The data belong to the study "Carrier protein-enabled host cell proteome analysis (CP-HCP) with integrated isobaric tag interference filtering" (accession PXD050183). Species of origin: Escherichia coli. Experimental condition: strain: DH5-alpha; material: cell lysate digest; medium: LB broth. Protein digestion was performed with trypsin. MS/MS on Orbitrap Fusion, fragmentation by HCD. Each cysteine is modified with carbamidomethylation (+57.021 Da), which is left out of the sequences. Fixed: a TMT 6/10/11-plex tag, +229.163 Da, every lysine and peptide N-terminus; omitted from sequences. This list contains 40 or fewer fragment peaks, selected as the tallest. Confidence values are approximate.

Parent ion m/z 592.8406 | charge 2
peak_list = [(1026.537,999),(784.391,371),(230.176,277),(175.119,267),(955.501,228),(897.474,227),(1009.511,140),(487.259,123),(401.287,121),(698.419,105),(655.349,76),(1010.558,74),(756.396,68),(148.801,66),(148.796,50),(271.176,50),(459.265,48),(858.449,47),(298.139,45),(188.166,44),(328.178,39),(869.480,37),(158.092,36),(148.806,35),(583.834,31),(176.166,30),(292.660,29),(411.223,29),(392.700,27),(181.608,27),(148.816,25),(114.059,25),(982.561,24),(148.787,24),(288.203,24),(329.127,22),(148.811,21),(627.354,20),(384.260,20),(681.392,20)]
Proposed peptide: PCPAELLR, high, 99%
Modifications: only the fixed ones | Calculated mass: 1183.6586 Da | Bonds covered: 6 of 7 | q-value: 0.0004 | Organism: Escherichia coli | Precursor neutral mass: 1183.667 Da | Specificity: one end was not made by the enzyme | Residues the ladder does not order: P3-A4
Fragment matches:
mz,ion
158.092,y1-NH3
175.119,y1
271.176,y2-NH3
288.203,y2
298.139,internal-PAE
329.127,internal-CPA
384.260,y3-NH3
401.287,y3
411.223,internal-PAEL
459.265,a2
487.259,b2
583.834,prec-H2O++
627.354,a4
655.349,b4
681.392,y6-NH3
698.419,y6
756.396,a5
784.391,b5
858.449,y7
869.480,a6
897.474,b6
982.561,a7
1010.558,b7